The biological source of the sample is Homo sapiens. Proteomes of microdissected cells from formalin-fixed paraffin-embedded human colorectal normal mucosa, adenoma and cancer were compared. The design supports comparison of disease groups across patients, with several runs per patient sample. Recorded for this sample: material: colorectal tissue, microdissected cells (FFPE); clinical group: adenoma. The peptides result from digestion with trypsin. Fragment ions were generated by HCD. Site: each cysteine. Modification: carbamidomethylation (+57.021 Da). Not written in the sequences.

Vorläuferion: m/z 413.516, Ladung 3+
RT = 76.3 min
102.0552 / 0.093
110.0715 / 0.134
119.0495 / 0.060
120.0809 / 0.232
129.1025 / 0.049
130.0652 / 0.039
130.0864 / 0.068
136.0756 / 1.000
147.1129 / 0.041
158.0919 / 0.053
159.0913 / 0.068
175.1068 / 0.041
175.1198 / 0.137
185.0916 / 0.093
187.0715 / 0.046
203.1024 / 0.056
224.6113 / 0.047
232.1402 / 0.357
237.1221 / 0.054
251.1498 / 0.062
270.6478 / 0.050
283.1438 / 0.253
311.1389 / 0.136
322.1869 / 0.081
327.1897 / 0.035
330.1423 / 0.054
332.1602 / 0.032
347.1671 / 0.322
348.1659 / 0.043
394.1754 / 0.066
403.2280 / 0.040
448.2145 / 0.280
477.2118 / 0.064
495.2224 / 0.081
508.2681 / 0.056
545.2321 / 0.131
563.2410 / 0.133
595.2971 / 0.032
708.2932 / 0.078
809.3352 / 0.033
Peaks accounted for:
| m/z | ion |
|---|---|
| 175.1198 | y1 |
| 232.1402 | y2 |
| 347.1671 | y3 |
| 448.2145 | y4 |
| 224.6113 | y4++ |
| 563.2410 | y5 |
| 311.1389 | b2 |
| 158.0919 | y1-NH3 |
| 330.1423 | y3-NH3 |
| 545.2321 | y5-H2O |
| 708.2932 | y6-H2O |
| 809.3352 | y7-H2O |
| 394.1754 | b3-H2O |
| 495.2224 | b4-H2O |
| 283.1438 | a2 |
| 175.1068 | internal-TT-CO |
| 185.0916 | internal-TT-H2O |
| 203.1024 | internal-TT |
| 120.0809 | imm(F) |
| 136.0756 | imm(Y) |
Proposed sequence: YFTTYDTN(deam)GR
How sure: 99%
Molecular formula: C55H75N13O20
Intensity explained: 76%
Bonds covered: 6 of 9
From protein: Calcium-activated chloride channel regulator 1 (CLCA1, A8K7I4)
Location: 661-670
Taxon: Homo sapiens
Order not fixed by the main ion series: Y1-F2, T3-Y5